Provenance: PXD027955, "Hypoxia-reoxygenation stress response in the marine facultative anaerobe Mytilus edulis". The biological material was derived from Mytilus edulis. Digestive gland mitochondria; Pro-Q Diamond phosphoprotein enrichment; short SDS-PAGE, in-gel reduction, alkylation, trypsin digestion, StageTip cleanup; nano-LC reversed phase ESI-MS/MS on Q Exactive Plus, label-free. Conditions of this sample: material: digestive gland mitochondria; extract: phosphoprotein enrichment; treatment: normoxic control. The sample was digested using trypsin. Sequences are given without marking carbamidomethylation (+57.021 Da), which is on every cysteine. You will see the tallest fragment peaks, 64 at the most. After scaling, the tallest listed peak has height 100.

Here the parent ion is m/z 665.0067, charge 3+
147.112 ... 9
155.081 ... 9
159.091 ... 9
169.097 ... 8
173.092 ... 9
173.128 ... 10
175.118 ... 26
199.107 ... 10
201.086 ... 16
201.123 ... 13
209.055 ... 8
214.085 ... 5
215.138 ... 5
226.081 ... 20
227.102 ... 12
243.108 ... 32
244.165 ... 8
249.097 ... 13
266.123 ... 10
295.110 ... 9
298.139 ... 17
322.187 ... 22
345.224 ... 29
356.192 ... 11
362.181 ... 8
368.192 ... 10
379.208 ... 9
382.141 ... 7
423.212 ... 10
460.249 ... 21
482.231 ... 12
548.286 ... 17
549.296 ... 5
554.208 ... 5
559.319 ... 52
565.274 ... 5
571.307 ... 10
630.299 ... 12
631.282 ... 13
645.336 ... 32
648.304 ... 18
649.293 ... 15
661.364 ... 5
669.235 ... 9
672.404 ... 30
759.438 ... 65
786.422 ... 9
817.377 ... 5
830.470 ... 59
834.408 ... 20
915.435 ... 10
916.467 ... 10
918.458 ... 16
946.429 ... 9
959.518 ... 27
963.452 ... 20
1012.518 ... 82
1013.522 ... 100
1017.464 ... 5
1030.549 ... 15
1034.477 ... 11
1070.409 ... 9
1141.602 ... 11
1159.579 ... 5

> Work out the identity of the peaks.
169.097 internal PA, 173.092 internal AE-CO, 173.128 internal SL-CO, 175.118 y1, 199.107 internal TP, 201.086 internal AE, 201.123 internal SL, 249.097 b2-NH3, 266.123 b2, 298.139 internal PAE, 345.224 y3, 362.181 b3-NH3, 379.208 b3, 460.249 y4, 482.231 b9++, 559.319 y5, 565.274 b5, 648.304 b6-H2O, 649.293 b6-NH3, 672.404 y6, 759.438 y7, 817.377 b8-NH3, 830.470 y8, 834.408 b8, 946.429 b9-NH3, 959.518 y9, 963.452 b9, 1013.522 y10-NH3, 1017.464 b10-NH3, 1030.549 y10, 1034.477 b10, 1159.579 y11

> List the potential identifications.
QHIGETPAEAEASLVDVAR (very high, 99%)

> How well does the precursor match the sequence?
Error in ppm: +3.5 (calculated m/z 665.0044).

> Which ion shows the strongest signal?
m/z 1013.522 represents y10-NH3, namely the last 10 residues (AEASLVDVAR), charge 1+ after loss of ammonia.

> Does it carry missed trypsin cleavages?
None present.